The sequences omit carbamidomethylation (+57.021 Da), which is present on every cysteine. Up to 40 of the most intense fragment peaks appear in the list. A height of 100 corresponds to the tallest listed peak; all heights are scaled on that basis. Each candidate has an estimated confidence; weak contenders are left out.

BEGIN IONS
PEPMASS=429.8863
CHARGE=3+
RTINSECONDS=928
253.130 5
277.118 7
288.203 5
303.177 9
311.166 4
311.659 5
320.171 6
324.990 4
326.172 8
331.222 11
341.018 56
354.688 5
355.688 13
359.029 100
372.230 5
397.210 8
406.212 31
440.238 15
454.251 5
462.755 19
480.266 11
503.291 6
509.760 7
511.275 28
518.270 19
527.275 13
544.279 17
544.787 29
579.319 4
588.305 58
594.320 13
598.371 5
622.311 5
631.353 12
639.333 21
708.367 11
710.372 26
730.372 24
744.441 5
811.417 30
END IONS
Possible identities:
1. SFELTAQAHQR, probability 99%
Modified residues: none
Molecular formula: C55H86N18O18
Calculated mass: 1286.6367 Da
Precursor error: +0.3 ppm
Share of listed intensity explained: 37%
Cleavages seen: 8 of 10
Protein's organism: Myxococcus xanthus
Residues the ladder does not order: S1-F2, Q10-R11
What each peak is: 303.177 -> y2 | 440.238 -> y3 | 511.275 -> y4 | 639.333 -> y5 | 320.171 -> y5 2+ | 710.372 -> y6 | 355.688 -> y6 2+ | 811.417 -> y7 | 406.212 -> y7 2+ | 462.755 -> y8 2+ | 527.275 -> y9 2+ | 622.311 -> y5-NH3 | 311.659 -> y5-NH3 2+ | 397.210 -> y7-H2O 2+ | 518.270 -> y9-H2O 2+

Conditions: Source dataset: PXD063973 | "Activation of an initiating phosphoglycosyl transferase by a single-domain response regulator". The sample under study is from Myxococcus xanthus DK 1622. The peptides result from digestion with trypsin. The mass spectrometer used was Orbitrap Exploris 480, with HCD as the fragmentation method.